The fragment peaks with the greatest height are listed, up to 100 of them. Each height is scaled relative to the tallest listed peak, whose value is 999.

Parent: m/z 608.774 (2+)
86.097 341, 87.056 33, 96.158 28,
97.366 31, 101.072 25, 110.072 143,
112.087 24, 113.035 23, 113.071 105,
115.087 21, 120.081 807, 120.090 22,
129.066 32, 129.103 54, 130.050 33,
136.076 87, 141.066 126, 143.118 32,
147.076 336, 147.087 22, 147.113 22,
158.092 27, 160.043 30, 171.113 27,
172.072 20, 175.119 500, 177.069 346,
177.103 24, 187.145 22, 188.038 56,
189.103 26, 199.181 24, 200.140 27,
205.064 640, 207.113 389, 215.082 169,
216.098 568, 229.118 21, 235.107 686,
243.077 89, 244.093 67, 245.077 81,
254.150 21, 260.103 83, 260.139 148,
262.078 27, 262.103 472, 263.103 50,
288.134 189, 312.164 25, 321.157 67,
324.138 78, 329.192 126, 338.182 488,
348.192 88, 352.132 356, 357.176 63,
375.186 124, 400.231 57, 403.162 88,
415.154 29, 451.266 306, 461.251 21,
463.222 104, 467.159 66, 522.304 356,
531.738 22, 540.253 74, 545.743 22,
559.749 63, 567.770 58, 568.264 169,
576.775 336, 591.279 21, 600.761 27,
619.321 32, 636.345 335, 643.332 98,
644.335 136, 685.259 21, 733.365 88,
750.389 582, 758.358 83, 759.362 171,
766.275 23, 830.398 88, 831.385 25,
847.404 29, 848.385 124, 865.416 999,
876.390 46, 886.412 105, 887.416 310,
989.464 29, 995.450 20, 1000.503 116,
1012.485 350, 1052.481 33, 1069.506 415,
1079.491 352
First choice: M(+15.99)GFDNNALYR (0.99)
Chemical formula: C52H77N15O17S; Monoisotopic mass: 1215.5343 Da; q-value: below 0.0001; Protein: Succinate--CoA ligase [ADP-forming] subunit beta (sucC, A1AZH7); Protein's organism: Paracoccus denitrificans
Peaks accounted for: 86.10 immonium L/I | 87.06 immonium N | 112.09 immonium R-17 | 120.08 immonium F | 136.08 immonium Y | 141.07 b2-64 | 158.09 y1-17 | 175.12 y1 | 177.07 a2 | 205.06 b2 | 235.11 internal-FD-28 | 263.10 internal-FD | 288.13 b3-64 | 321.16 y2-17 | 324.14 a3 | 338.18 y2 | 348.19 internal-ALY | 352.13 b3 | 403.16 b4-64 | 415.15 internal-DNNA | 451.27 y3 | 467.16 b4 | 522.30 y4 | 576.78 parent-64^2 | 619.32 y5-17 | 636.35 y5 | 733.37 y6-17 | 750.39 y6 | 766.28 b7 | 847.40 y7-18 | 848.39 y7-17 | 865.42 y7 | 995.45 y8-17 | 1012.49 y8 | 1052.48 y9-17 | 1069.51 y9

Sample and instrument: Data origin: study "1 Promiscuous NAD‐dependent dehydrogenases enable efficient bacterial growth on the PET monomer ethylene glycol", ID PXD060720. Sample source (organism): Paracoccus denitrificans SD1. Enzyme: trypsin. Instrument used: Orbitrap Exploris 480. Fragmentation used: HCD.